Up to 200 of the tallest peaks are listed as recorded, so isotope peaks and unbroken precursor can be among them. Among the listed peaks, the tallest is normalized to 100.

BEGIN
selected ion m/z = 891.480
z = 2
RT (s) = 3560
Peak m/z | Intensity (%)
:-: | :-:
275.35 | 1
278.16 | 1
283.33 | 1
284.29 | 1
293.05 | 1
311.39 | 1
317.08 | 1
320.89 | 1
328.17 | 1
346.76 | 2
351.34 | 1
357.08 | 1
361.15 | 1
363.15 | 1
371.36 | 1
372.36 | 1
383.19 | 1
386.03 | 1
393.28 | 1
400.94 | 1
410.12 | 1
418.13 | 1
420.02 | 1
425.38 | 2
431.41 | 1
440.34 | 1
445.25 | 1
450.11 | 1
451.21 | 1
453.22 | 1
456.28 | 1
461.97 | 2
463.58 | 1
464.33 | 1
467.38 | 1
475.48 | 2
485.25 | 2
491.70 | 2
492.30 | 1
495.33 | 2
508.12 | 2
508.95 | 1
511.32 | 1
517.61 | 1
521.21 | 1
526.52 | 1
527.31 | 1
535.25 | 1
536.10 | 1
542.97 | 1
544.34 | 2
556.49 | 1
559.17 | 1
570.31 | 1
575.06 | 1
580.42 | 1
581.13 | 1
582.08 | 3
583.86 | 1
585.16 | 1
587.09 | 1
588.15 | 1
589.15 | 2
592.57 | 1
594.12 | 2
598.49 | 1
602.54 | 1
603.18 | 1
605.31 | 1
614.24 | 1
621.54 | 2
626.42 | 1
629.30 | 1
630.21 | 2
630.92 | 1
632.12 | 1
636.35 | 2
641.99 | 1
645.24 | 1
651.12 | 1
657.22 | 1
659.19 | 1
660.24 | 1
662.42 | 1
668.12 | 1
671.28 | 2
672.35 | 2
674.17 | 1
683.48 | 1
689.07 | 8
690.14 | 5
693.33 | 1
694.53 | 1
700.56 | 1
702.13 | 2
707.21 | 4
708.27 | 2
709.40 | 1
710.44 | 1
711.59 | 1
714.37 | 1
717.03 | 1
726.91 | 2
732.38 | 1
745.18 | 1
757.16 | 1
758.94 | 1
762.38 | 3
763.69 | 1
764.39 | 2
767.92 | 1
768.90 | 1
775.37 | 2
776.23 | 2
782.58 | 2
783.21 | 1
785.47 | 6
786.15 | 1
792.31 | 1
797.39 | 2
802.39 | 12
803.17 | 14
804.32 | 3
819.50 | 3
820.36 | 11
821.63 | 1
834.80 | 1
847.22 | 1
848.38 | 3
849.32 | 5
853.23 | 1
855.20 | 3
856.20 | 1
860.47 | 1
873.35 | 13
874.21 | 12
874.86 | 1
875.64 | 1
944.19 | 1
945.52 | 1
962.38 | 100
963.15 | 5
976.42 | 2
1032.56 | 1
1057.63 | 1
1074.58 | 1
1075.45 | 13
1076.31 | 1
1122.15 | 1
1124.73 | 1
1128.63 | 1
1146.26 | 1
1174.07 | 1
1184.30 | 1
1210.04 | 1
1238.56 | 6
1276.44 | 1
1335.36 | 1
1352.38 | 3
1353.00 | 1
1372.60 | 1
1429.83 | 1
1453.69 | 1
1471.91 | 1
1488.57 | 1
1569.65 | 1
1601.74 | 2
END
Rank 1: ISQTNYIPTQQDVLR[+6.0201] (99%)
Calculated monoisotopic mass: 1780.9415 Da
Explained intensity: 47%
Backbone bonds with an ion: 5 of 14
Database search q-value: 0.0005
Protein's organism: Mus musculus
Residues whose order the peaks leave open: I1-N5, P8-Q10, Q11-L14
Interpreted peaks:
y5+	636.35
y8+	962.38
y9+	1075.45
y10+	1238.56
b5+	544.34
b6+	707.21
b7+	820.36
b14+	1601.74
y7-NH3+	848.38
b6-H2O+	689.07
b7-H2O+	802.39
b7-NH3+	803.17
b6+ isotope	708.27
b7-NH3+ isotope	804.32
y9+ isotope	1076.31

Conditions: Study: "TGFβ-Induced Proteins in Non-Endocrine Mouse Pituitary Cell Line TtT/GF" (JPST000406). The sample under study is from Mus musculus. Sample conditions: strain: TtT/GF; material: cultured cells; silac mix: vehicle (light) and SB431542 TGFβ receptor I inhibitor (heavy); fraction: fraction 10. Digestion protease: trypsin. These spectra were measured on LTQ Orbitrap. Fragment tolerance: 0.5 m/z.